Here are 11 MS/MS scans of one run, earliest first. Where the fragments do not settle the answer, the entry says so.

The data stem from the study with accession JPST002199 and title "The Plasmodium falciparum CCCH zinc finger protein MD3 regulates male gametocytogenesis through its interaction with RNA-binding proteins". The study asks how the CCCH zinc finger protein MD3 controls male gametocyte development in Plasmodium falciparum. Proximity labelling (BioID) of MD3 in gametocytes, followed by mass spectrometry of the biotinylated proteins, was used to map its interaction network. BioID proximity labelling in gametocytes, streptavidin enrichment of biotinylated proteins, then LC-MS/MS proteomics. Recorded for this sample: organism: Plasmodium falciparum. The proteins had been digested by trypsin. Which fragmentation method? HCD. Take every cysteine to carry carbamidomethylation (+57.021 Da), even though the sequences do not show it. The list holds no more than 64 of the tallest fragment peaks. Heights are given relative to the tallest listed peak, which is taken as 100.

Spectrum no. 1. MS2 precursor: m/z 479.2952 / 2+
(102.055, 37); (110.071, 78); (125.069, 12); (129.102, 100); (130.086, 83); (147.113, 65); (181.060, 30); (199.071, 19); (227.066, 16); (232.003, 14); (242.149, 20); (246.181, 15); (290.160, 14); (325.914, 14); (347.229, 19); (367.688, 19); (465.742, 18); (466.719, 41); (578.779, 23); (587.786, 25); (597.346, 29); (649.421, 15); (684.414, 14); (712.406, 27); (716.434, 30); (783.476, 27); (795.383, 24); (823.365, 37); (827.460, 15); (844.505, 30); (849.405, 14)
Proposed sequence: IQVRNTVK
Confidence: 85%
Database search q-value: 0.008
Peak identities:
y1-18	129.10
y1-17	130.09
y1	147.11
b2	242.15
y2	246.18
y3	347.23
a6	684.41
b6	712.41
y6	716.43
y7	844.51

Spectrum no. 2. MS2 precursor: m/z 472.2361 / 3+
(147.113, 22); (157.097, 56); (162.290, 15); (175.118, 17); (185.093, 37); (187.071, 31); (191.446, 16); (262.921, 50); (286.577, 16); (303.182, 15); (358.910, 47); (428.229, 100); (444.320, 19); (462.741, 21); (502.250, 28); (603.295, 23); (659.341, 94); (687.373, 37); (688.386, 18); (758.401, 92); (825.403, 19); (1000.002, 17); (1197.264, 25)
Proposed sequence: none found

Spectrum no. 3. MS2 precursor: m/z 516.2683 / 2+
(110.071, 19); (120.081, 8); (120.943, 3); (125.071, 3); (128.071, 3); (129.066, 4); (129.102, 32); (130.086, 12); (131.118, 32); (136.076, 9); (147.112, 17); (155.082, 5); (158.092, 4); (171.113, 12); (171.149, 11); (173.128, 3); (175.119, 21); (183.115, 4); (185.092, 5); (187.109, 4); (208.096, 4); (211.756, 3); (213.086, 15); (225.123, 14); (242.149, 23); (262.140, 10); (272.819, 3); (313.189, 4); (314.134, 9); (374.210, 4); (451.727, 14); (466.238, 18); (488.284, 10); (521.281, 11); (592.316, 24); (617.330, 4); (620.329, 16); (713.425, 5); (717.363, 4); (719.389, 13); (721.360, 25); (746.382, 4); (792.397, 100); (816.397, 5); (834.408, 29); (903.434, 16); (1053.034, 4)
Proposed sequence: unassigned

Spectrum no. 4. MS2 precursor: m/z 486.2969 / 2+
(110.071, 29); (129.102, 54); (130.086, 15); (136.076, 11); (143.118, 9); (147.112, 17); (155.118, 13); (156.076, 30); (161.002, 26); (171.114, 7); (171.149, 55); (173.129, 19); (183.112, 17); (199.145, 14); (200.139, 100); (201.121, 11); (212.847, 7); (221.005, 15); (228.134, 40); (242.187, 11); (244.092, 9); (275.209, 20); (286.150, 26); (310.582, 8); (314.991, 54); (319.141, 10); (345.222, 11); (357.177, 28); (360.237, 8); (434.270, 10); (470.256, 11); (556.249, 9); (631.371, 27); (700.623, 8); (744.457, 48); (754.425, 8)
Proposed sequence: not identified

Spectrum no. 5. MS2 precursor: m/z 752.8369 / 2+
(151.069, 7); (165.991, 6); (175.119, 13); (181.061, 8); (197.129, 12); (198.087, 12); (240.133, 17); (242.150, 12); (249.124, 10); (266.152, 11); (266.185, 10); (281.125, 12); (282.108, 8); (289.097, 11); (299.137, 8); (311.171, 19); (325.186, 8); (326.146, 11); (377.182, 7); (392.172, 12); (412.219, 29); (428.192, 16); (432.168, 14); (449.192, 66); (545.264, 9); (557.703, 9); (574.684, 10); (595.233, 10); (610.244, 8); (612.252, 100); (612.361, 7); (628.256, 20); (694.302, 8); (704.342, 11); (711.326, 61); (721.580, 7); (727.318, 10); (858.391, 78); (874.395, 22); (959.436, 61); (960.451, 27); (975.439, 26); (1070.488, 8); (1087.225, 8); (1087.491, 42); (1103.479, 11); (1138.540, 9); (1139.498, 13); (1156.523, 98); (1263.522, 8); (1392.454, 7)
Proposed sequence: unassigned

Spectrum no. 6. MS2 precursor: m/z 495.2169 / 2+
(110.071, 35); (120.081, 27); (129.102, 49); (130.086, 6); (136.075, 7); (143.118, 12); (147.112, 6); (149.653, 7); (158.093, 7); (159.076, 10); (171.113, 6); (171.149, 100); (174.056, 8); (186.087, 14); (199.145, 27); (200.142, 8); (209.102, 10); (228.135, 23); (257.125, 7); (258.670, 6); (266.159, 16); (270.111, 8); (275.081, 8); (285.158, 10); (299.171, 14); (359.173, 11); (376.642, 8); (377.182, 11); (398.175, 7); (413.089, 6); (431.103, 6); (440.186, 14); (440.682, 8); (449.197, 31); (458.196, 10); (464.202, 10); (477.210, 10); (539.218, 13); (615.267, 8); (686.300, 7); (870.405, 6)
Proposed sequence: no reliable match

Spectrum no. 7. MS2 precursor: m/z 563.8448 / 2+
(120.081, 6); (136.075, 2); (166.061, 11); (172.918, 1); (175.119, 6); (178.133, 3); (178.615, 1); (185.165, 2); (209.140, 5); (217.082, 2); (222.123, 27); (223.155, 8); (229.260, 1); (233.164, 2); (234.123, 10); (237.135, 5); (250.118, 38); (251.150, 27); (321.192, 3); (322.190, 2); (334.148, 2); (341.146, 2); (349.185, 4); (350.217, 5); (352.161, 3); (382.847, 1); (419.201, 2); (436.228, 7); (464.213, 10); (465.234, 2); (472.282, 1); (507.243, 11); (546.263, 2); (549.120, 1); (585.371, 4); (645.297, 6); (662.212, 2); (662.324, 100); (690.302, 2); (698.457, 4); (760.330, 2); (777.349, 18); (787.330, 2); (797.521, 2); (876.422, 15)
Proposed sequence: ESIVIIVPTR
Confidence: 80%
Peak identities:
y1	175.12
b2	217.08
y4	472.28
y5	585.37
y6	698.46
y7	797.52
Probable co-eluting peptide: LHVDPENFR (2+), giving b2 251.15, y2 322.19, b3 350.22, y3 436.23, y5 662.32, y6 777.35, y7 876.42

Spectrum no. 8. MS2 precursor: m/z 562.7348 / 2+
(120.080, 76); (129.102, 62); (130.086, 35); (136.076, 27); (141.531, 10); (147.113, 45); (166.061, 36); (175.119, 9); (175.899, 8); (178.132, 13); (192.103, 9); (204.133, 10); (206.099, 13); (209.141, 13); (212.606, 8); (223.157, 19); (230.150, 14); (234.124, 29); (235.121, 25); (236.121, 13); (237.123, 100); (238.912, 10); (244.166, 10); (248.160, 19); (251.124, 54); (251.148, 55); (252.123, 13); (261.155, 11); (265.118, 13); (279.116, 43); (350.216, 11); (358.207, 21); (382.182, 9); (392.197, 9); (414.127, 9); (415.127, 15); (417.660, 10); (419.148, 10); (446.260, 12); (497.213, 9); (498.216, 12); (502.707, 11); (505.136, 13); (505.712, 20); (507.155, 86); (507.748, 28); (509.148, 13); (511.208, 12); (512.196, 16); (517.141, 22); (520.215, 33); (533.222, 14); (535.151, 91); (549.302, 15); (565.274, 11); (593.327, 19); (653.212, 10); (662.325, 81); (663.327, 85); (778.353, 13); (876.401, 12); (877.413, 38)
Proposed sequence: none found

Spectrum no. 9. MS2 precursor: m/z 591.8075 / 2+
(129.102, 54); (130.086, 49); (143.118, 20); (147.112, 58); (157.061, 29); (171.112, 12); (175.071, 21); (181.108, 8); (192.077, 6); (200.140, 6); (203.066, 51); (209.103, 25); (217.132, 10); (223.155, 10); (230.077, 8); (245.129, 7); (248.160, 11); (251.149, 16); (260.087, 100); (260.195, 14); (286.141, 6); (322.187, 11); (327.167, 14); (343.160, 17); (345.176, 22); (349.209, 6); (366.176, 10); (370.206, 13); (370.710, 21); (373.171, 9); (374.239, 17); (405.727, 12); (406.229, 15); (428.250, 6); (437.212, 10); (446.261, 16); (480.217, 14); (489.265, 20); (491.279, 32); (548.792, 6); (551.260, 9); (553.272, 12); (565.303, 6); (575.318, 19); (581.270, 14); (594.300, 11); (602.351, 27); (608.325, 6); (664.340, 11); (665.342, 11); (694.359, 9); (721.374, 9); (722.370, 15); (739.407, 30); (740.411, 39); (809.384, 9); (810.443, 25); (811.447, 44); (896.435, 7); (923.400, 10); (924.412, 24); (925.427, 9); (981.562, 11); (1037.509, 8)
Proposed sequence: (+42.01)-SGKEHIDNIK
Confidence: 75%
Next best: SGK(+42.01)EHIDNIK [10%]
Peak identities, taking the likeliest candidate:
y1-18	129.10
y1-17	130.09
y1	147.11
y2	260.20
int. IDN	343.16
int. HID	366.18
y6^2	370.21
y3	374.24
int. HIDN	480.22
y4	489.27
a5	553.27
b5	581.27
y5	602.35
b6	694.36
y6-17	722.37
y6	739.41
b7	809.38

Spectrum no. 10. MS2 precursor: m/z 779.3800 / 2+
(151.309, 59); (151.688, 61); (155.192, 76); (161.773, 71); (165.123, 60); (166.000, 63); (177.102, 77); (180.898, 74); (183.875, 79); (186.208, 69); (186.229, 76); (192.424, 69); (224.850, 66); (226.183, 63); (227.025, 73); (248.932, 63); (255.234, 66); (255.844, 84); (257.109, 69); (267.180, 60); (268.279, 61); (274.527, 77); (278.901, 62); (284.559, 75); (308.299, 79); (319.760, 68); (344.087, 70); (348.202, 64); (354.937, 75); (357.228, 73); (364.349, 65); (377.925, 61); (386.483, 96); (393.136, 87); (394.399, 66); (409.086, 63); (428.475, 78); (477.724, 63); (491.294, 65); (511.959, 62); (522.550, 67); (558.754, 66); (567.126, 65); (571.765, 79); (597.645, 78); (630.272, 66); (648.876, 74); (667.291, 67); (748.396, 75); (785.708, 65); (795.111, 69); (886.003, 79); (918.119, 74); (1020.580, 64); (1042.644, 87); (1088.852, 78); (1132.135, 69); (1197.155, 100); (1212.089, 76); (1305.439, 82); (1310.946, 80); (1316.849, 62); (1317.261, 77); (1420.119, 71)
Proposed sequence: no peptide assigned

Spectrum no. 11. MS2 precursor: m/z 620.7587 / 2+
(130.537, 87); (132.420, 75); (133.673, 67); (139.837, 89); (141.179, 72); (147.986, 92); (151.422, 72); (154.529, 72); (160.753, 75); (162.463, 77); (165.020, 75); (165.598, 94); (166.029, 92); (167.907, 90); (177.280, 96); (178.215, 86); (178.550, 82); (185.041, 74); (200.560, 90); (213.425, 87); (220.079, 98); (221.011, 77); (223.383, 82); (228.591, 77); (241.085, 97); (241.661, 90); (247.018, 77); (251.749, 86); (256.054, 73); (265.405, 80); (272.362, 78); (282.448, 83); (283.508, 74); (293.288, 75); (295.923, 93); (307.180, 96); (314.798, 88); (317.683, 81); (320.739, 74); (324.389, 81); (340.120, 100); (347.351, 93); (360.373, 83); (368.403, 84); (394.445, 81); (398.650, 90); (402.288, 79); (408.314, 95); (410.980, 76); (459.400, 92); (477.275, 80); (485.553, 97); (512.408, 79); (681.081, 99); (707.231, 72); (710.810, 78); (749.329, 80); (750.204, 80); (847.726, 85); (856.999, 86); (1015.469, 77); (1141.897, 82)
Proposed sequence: no confident match